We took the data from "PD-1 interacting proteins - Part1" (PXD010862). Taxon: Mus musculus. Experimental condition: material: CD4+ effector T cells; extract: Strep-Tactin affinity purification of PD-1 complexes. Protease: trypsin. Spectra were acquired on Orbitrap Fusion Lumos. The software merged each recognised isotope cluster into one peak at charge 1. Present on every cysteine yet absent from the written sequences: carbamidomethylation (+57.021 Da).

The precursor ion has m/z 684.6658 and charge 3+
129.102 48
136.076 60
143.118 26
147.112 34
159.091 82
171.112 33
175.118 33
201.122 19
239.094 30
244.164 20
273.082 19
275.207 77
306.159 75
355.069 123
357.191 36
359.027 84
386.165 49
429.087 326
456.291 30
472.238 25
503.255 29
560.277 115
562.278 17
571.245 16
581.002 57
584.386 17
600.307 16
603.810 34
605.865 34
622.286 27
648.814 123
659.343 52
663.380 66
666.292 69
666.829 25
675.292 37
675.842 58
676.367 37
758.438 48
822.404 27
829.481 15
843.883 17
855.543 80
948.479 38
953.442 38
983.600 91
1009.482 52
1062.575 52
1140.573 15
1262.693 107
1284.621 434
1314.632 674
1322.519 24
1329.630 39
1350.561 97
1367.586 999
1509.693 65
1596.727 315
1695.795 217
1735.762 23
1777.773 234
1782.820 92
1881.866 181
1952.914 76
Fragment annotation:
y(1) +K: 147.112
y(2) +K: 275.207
y(8): 948.479
y(13): 1509.693
y(14) +S: 1596.727
y(15) +V: 1695.795
y(16) +W: 1881.866
y(17) +A: 1952.914
b(2) +VA: 171.112
b(3) +W: 357.191
b(16): 1777.773
b(17)^2 +K: 953.442
y(1)-H2O: 129.102
a(2): 143.118
imm. W: 159.091
Rank 1: VAWVSHDSTVCLVDADKK with a sodium ion in place of a proton (+21.982 Da) (unlocalised) 40%
Neutral mass: 2050.976 Da